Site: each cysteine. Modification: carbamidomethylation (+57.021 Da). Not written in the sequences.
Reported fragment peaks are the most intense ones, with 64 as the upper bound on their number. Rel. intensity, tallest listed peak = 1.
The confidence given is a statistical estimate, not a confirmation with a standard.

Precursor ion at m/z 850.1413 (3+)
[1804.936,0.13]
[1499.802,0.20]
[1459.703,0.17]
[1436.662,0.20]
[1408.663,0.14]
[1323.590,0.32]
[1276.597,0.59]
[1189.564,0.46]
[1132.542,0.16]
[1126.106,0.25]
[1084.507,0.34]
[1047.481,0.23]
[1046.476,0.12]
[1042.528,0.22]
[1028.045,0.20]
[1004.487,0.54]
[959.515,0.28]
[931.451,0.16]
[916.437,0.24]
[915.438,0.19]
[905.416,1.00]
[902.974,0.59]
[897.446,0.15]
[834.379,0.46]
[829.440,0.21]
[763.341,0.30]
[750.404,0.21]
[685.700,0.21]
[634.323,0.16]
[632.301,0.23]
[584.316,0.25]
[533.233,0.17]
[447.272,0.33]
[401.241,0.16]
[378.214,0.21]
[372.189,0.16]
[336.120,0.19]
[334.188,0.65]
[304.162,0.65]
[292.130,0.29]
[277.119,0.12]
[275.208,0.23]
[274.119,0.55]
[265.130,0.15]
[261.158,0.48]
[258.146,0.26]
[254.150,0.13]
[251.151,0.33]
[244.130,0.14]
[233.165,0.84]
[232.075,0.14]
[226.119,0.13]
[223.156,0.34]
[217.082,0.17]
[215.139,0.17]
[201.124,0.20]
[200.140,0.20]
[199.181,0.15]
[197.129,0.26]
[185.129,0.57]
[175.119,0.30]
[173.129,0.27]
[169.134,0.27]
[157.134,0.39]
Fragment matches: 275.208 y2 +KK; 1499.802 y13; 750.404 y13 2+; 829.440 y15 2+ +GT; 1804.936 y16 +F; 902.974 y16 2+; 959.515 y17 2+ +I; 1028.045 y18 2+ +H; 1126.106 y20 2+ +PV; 185.129 b2 +AI; 157.134 a2
Best hit: AIIPVHIFGTPANMDRINEIAKK (confidence 0.90)
Mods: none
Calculated mass: 2547.3995 Da
Matched intensity: 18%
Cleavages seen: 8 of 22
Protein's organism: Fusobacterium nucleatum
Order not shown by the fragments: A1-I2, P4-V5, G9-T10, P11-A21

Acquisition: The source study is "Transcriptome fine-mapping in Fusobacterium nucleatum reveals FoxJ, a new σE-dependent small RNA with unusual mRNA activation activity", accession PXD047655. Sample from Fusobacterium nucleatum subsp. nucleatum ATCC 23726. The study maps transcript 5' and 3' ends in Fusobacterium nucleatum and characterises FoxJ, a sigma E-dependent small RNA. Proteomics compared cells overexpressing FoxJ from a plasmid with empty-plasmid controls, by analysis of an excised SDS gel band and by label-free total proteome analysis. Conditions of this sample: strain: ATCC 23726; material: cells; genome: NZ_CP028109.1. Enzyme: trypsin. MS/MS on Orbitrap Fusion, fragmentation by HCD.